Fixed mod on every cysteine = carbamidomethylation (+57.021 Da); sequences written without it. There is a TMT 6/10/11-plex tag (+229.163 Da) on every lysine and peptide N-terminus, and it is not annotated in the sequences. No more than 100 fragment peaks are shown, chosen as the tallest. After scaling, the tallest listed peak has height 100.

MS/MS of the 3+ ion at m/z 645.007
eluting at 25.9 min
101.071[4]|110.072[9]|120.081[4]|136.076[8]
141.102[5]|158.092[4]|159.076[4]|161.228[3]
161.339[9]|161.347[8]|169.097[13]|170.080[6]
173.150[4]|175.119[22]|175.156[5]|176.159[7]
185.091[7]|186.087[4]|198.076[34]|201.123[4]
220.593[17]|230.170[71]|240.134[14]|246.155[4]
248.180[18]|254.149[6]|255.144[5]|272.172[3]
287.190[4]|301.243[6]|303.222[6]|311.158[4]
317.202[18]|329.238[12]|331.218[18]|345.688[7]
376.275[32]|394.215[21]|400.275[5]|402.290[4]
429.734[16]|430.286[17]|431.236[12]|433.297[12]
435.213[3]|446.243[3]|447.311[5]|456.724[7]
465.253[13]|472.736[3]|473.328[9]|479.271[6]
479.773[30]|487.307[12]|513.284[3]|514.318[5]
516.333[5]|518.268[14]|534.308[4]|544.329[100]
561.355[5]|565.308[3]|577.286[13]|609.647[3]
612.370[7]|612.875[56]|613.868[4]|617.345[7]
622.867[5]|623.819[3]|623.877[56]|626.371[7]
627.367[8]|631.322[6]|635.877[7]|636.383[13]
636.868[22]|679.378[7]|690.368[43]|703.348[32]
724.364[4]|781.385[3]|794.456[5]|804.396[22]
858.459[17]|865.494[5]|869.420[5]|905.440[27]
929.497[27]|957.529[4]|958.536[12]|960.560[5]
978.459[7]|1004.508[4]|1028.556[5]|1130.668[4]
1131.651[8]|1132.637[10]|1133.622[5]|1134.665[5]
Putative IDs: {"M(ox)AELPAAVTTGQSGGAAR": 0.99}
PTMs: oxidation on M1
Formula: C77[13C]4H138N23[15N]O28S
Backbone bonds with an ion: 11 of 17
Order not shown by the fragments: M1-E3, P5-A6, G11-Q12, G14-A16
Interpreted peaks:
ion	m/z
whole tag	230.170
b4	690.368
y8	703.348
y10	905.440
b7	929.497
y1	175.119
y9	804.396
b6	858.459
y6	518.268
int. PAA	240.134
b3	577.286
y5	431.236
b4-CH4SO	626.371
b7-CH4SO	865.494
b8	1028.556
b6-CH4SO	794.456
y11	1004.508
imm(Q)	101.071
y2	246.155
int. GGA	186.087
y1-NH3	158.092
b3-CH4SO	513.284

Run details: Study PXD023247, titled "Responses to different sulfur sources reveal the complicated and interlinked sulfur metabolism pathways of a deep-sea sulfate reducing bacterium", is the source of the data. Sample source (organism): Oceanidesulfovibrio marinus. Recorded for this sample: run type: fraction series; strain: CS1; material: cells. The protein sample was treated with trypsin for digestion. Mass spectrometer: Q Exactive Plus. Fragmentation method: HCD.